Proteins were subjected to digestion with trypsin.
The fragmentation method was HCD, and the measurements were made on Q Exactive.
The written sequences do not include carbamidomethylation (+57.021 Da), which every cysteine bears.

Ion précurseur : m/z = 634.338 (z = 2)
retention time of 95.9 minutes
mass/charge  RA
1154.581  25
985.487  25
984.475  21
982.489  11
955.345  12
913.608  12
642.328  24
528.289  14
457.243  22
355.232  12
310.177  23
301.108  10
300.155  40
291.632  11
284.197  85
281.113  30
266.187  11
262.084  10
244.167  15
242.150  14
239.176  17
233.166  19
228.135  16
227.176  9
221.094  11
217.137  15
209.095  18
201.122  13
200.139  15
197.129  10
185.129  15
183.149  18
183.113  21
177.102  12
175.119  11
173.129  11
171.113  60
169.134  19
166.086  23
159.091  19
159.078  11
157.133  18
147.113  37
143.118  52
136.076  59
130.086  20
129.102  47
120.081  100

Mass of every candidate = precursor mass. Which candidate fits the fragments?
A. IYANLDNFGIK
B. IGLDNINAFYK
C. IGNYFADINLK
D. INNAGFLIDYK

Option: B; peptide: IGLDNINAFYK. Matching b and y ions: 2 for A, 9 for B, 3 for C and 4 for D.

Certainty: 0.99
Matched peaks: imm. F at 120.081 | y1-H2O at 129.102 | y1-NH3 at 130.086 | imm. Y at 136.076 | a2 at 143.118 | y1 at 147.113 | b2 at 171.113 | int NI-CO at 200.139 | int NI at 228.135 | b3-H2O at 266.187 | b3 at 284.197 | y2 at 310.177 | y3 at 457.243 | y4 at 528.289 | y5 at 642.328 | y8 at 984.475 | y8 isotope at 985.487 | y10 at 1154.581